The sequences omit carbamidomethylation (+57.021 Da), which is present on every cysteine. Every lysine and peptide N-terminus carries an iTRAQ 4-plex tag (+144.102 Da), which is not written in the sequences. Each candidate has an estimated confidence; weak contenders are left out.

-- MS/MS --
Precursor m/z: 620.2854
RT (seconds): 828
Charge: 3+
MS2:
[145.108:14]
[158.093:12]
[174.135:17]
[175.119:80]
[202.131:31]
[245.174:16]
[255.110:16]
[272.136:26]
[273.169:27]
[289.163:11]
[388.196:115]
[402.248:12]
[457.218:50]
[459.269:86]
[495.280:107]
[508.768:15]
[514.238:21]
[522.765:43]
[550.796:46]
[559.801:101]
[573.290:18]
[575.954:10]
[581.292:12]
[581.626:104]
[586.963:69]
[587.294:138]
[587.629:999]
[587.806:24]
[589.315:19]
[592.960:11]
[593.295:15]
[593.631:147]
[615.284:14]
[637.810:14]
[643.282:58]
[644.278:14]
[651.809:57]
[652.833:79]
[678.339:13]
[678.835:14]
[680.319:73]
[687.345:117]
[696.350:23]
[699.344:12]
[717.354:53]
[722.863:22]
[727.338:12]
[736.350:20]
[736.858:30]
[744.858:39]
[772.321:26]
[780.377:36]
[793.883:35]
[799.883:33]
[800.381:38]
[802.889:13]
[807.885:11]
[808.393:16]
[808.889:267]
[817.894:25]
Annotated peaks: 145.108 is whole tag; 158.093 is y1-NH3; 174.135 is a1; 175.119 is y1; 202.131 is b1; 245.174 is a2; 272.136 is y2-NH3; 273.169 is b2; 289.163 is y2; 388.196 is b3; 402.248 is y3; 457.218 is b4-H3PO4; 459.269 is y4; 495.280 is y7++; 514.238 is b5-H3PO4; 522.765 is b8-H3PO4++; 550.796 is y8-H2O++; 559.801 is y8++; 587.629 is precursor-H3PO4+++; 643.282 is b6-H3PO4; 644.278 is b6-H3PO4 13C; 651.809 is b10-H3PO4++; 652.833 is y10++; 680.319 is b11-H3PO4++; 687.345 is y11-H3PO4++; 699.344 is y6-H2O; 717.354 is y6; 736.858 is b12-H3PO4++; 744.858 is y12-H3PO4++; 772.321 is b7-H3PO4; 780.377 is y13-H3PO4++; 793.883 is b13-H3PO4++
Peptide call: GADS(ph)GEEKEEGINR
Probability correct: 0.99
Formula: C66[13C]6H120N21[15N]2O32P | Calculated mass: 1857.8349 Da | Mass error: -0.3 ppm | Cleavages seen: 11 of 13 | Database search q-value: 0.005 | From protein: Protein PBDC1 (PBDC1, Q9BVG4) | Measured neutral mass: 1857.834 Da | Order taken from the database: G5-E6

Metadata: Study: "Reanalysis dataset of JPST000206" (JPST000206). organism=Homo sapiens. IMAC phosphopeptide enrichment, iTRAQ labelling (metastatic 116/117, parent 114/115), SCX fractionation, reversed-phase LC-MS/MS on LTQ Orbitrap Velos with HCD or CID fragmentation. Sample details: strain: HCT116; material: cells; extract: IMAC phosphopeptide enrichment; itraq mix: metastatic clone (116, 117) and non-metastatic parent clone (114, 115). The proteins underwent trypsin digestion. Analysis was carried out on LTQ Orbitrap Velos.